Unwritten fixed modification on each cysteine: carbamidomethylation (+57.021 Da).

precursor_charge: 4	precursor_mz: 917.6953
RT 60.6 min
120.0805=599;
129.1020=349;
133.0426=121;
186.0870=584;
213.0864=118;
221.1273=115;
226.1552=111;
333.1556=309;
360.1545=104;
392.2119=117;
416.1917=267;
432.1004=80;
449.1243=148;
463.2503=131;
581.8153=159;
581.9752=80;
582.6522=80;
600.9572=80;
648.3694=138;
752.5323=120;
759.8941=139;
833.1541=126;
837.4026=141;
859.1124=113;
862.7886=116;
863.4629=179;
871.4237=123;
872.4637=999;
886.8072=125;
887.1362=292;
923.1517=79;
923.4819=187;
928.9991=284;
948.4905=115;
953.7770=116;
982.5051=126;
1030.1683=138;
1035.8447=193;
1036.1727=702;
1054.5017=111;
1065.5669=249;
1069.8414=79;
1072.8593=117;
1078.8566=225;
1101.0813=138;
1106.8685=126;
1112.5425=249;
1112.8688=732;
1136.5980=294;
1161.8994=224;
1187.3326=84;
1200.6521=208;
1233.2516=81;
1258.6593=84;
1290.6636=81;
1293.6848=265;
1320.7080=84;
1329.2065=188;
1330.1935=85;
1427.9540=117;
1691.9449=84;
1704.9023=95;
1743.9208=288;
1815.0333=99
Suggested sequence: [Carbamyl]-AAFTECCQAADKAACLLPKLDELRDEGKASSAK [99%]
Elemental formula: C152H251N45O54S3
Precursor error: +2.2 ppm
Backbone bonds with an ion: 18 of 32
Protein match: Albumin (ALB, P02768)
Position in protein: 187-219
Measured neutral mass: 3666.752 Da
Order not shown by the fragments: A1-A2, C7-Q8, A10-D11, C15-L16, P18-K19, L20-D21, E22-E26, G27-K28, S30-K33
Peaks accounted for:
120.0805  Imm-F
129.1020  y1-H2O
133.0426  Imm-C(cam)
186.0870  b2
226.1552  int PK
333.1556  b3
392.2119  y4
416.1917  b4-H2O
449.1243  int CCQ
463.2503  y5
581.9752  y16+++
648.3694  y7
759.8941  y14++
862.7886  y24+++
863.4629  y16-H2O++
871.4237  y31++++
872.4637  y16++
928.9991  y17++
982.5051  y27+++
1035.8447  y28+++
1065.5669  y19++
1078.8566  y29+++
1101.0813  y20++
1112.5425  y30+++
1112.8688  y30+++ iso1
1136.5980  y21++
1200.6521  y22++
1290.6636  y12
1293.6848  y24++
1320.7080  y25-NH3++
1329.2065  y25++
1743.9208  y16

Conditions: Biological source: Homo sapiens. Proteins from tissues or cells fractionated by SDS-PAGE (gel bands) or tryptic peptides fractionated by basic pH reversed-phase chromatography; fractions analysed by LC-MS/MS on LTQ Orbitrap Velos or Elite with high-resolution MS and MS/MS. Sample details: clinical group: histologically normal; time: fetal; material: ovary; extract: basic reversed-phase peptide fractionation; method: basic reversed-phase fractionation, LTQ Orbitrap Elite; fraction: 21. Peptides were produced with trypsin as the protease. MS2 fragmentation method: HCD.